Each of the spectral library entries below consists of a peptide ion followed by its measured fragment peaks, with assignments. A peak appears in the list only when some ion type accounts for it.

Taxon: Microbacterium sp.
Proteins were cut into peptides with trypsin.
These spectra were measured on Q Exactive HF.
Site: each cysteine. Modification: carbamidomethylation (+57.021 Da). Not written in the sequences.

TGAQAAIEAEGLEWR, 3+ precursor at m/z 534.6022
143.1185 13 internal GL-CO
157.1334 66 internal AI-CO
171.1128 16 internal GL
175.1194 60 y1
185.1282 20 internal AI
215.1400 13 internal IE-CO
243.1342 17 internal IE
358.1706 14 b4
361.1984 100 y2
482.2325 16 b6-H2O
490.2401 44 y3
500.2425 40 b6
603.3282 14 y4
613.3297 14 b7
660.3481 90 y5
789.3889 58 y6
860.4332 46 y7
Chance of being right: 99%